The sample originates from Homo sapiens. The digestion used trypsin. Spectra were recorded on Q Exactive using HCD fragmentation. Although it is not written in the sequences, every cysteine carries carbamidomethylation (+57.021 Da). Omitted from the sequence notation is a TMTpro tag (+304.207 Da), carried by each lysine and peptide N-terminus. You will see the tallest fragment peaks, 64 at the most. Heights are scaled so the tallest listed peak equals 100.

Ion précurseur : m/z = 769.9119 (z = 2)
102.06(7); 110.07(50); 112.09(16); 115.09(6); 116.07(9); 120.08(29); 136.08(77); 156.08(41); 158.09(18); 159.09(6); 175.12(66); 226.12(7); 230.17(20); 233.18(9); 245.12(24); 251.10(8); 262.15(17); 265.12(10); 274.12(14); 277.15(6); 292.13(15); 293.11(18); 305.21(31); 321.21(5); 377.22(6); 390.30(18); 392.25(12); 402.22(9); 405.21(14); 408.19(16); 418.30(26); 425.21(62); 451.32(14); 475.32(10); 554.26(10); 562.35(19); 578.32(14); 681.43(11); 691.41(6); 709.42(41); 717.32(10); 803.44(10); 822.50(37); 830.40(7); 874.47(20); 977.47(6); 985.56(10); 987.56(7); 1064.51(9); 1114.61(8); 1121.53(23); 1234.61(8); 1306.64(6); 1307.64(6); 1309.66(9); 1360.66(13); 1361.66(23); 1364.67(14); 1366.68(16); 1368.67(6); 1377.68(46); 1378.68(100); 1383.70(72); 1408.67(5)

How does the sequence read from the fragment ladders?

Precursor: m/z 769.9119; charge: 2+; neutral mass: 1537.809 Da.

Start at 19.018 (water plus a proton) and follow the y series from the C-terminus:
y1 175.12: +156.10 = R
y2 262.15: +87.03 = S
y3 425.21: +163.06 = Y
y4 554.26: +129.05 = E
y5 717.32: +163.06 = Y
y6 830.40: +113.08 = L/I
y7 977.47: +147.07 = F
y8 1064.51: +87.04 = S
y9 1121.53: +57.02 = G
Step from the final y ion to the whole peptide (MH+): 417.29 = L/I with the terminal +304.21

The b-ion series, read from the N-terminus, with a start of 1.007 (one proton):
b1 418.30: +417.29 = L/I with the terminal +304.21
b2 475.32: +57.02 = G
b3 562.35: +87.03 = S
b4 709.42: +147.07 = F
b5 822.50: +113.08 = L/I
b6 985.56: +163.06 = Y
b7 1114.61: +129.05 = E
The last b ion falls 406.20 short of MH+ minus water, which corresponds to residues not identified by this step

The matching sequence is LGSFLYEYSR, which has a calculated mass of 1537.810 Da. These steps cannot tell L from I.

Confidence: 99%
Peak annotations: 102.06: immonium E, 112.09: immonium R-NH3, 120.08: immonium F, 136.08: immonium Y, 158.09: y1-NH3, 175.12: y1, 245.12: y2-NH3, 251.10: int(YS), 262.15: y2, 265.12: int(YE-CO), 274.12: int(GSF-H2O), 277.15: int(LY), 292.13: int(GSF), 293.11: int(YE), 305.21: intact tag, 390.30: a1, 405.21: int(GSFL), 408.19: y3-NH3, 418.30: b1, 425.21: y3, 475.32: b2, 554.26: y4, 562.35: b3, 681.43: a4, 691.41: b4-H2O, 709.42: b4, 717.32: y5, 822.50: b5, 830.40: y6, 977.47: y7, 985.56: b6, 1064.51: y8, 1114.61: b7, 1121.53: y9